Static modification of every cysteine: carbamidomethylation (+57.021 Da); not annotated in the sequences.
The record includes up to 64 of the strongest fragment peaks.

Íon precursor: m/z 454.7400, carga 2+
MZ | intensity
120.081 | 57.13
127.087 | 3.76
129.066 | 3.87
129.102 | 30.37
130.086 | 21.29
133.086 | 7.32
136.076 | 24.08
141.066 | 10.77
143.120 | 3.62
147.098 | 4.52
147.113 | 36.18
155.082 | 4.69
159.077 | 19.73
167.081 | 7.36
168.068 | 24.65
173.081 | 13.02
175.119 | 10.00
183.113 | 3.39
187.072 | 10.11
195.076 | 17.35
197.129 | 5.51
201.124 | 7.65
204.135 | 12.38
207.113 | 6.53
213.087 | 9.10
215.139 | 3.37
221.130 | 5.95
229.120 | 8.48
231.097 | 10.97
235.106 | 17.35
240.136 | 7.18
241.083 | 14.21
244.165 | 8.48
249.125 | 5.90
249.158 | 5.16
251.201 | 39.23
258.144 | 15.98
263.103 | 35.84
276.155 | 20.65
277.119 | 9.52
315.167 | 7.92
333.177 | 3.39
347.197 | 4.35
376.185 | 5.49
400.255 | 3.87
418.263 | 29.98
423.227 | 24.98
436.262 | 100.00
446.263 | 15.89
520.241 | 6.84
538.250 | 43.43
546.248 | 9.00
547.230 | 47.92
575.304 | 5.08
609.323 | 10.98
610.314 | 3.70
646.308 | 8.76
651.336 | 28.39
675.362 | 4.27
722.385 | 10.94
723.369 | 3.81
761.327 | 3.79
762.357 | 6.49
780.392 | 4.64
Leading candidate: KELN(+0.98)EFK, probability 0.85 / ADLYLEGK, probability 0.10
Molecular formula: C41H65N9O14
Precursor error: +0.4 ppm
Cleavages seen: 4 of 6
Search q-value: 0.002
Measured neutral mass: 907.465 Da
Peak labels for the leading candidate: immonium F 120.081, y4 538.250, y1 147.113, y1-H2O 129.102, y5 651.336, y3 423.227, y1-NH3 130.086, b2 258.144, b2-H2O 240.136, y4-H2O 520.241

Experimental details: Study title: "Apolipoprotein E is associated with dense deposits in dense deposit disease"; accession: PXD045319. Source organism: Homo sapiens. The sample: material: laser-microdissected glomeruli (FFPE kidney biopsy). Cleaved with trypsin.